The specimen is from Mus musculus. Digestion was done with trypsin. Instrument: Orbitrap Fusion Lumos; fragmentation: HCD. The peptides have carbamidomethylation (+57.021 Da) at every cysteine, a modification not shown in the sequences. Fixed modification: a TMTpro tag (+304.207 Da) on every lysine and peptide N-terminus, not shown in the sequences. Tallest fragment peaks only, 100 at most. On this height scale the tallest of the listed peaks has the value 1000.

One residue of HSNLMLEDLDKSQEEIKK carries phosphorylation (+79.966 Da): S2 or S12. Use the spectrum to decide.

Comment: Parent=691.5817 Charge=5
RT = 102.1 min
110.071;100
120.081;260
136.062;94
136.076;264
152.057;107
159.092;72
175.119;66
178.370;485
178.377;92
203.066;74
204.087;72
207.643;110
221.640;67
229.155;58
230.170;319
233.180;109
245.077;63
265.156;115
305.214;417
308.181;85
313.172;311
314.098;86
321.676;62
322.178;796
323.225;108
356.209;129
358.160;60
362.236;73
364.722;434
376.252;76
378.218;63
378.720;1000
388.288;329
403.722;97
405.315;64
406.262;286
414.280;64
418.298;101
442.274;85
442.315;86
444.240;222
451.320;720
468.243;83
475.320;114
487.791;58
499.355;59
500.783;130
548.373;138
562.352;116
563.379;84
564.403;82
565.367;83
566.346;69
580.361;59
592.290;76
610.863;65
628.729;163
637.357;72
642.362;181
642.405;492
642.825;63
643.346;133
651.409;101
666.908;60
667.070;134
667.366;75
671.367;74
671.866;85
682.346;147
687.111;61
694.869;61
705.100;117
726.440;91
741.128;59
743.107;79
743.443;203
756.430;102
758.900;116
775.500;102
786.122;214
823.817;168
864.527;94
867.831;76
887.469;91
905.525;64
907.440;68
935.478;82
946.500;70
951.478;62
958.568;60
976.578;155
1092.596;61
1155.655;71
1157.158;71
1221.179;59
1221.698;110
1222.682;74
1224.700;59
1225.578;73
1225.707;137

The fragment evidence, b(3)(2+) at 322.178, b(4)(2+) at 378.720 and b(5)(2+) at 444.240, agrees with S12 but not with S2. So it is S12: HSNLMLEDLDKS[Phospho]QEEIKK.

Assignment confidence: high, 99%
What each peak is:
ion	m/z
y(1)	451.320
y(2)(2+)	442.315
y(4)(2+)	563.379
b(1)	442.274
b(1)(2+)	221.640
b(2)(2+)	265.156
b(3)	643.346
b(3)(2+)	322.178
b(4)	756.430
b(4)(2+)	378.720
b(5)	887.469
b(5)(2+)	444.240
b(6)(2+)	500.783
y(7)-H3PO4(2+)	726.440
b(3)-H2O(2+)	313.172
a(1)	414.280
internal LED	358.160
immonium H	110.071
cleaved tag	305.214